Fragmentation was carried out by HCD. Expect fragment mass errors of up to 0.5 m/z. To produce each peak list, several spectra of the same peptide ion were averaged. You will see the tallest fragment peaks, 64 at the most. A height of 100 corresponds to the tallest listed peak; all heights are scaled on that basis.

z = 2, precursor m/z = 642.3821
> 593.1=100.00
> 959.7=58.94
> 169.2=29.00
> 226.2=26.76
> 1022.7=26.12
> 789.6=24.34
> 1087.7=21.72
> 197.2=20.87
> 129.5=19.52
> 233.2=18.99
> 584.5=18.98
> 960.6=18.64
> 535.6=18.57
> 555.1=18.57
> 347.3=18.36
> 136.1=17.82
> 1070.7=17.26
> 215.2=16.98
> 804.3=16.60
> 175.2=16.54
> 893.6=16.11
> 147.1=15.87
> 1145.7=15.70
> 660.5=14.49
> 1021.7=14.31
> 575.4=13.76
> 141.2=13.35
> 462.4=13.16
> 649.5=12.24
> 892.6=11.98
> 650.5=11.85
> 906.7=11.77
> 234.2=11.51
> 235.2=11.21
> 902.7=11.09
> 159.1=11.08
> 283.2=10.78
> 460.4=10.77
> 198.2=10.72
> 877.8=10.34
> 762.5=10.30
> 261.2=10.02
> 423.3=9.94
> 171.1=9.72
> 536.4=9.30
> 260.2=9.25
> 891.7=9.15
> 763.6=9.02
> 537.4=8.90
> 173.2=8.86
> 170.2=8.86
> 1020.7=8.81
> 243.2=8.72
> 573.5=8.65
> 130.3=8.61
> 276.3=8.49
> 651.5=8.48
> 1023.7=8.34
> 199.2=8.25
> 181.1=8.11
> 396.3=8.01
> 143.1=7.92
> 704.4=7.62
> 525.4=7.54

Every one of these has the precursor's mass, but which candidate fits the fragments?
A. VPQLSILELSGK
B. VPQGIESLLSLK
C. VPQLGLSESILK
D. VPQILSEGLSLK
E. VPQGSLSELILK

Which one? B, VPQGIESLLSLK. b and y ions matched to peaks: 7 for A, 12 for B, 9 for C, 9 for D and 7 for E.

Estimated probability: 0.99
Peak assignments: 147.1 y1, 260.2 y2, 347.3 y3, 460.4 y4, 573.5 y5, 660.5 y6, 789.6 y7, 902.7 y8, 959.7 y9, 1087.7 y10, 593.1 y11++, 197.2 b2, 1070.7 y10-NH3, 169.2 a2, 960.6 y9 isotope